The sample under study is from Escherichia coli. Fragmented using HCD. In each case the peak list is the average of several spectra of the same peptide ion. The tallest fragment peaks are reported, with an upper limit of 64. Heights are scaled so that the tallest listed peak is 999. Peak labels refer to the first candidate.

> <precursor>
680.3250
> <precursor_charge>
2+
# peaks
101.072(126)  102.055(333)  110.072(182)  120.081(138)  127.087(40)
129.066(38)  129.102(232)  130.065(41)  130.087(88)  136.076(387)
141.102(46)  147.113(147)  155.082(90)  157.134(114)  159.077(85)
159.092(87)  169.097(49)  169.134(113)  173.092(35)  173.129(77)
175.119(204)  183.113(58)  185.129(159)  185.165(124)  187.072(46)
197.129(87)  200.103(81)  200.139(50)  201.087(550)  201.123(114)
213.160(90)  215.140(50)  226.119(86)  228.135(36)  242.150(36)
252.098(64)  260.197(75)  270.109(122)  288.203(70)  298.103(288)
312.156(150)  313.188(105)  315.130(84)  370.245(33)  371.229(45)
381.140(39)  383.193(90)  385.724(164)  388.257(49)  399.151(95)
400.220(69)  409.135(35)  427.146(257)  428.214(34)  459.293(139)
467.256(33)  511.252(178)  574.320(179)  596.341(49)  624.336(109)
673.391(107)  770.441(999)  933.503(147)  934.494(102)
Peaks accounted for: immonium Q = 101.072 | immonium E = 102.055 | y_1-H2O = 129.102 | y_1-NH3 = 130.087 | immonium Y = 136.076 | y_1 = 147.113 | internal DA-CO = 159.077 | internal PV-CO = 169.134 | internal AE-CO = 173.092 | internal DA = 187.072 | internal PV = 197.129 | internal AQ = 200.103 | internal AE = 201.087 | internal QL = 242.150 | y_2 = 260.197 | a_3 = 270.109 | b_3 = 298.103 | internal PVD = 312.156 | internal AQL = 313.188 | internal DAQ = 315.130 | y_3-H2O = 370.245 | y_3-NH3 = 371.229 | internal PVDA = 383.193 | y_7²⁺ = 385.724 | y_3 = 388.257 | a_4 = 399.151 | b_4-H2O = 409.135 | b_4 = 427.146 | internal DAQL = 428.214 | y_4 = 459.293 | y_8²⁺ = 467.256 | internal PVDAQ = 511.252 | y_5 = 574.320 | internal PVDAQL = 624.336 | y_6 = 673.391 | y_7 = 770.441 | y_8 = 933.503 | y_8 isotope = 934.494
Proposed peptide: Q[Gln->pyro-Glu]DAEYPVDAQLK
How sure: 99%
Mods: cyclisation to pyroglutamate on Q1 | Share of listed intensity explained: 73%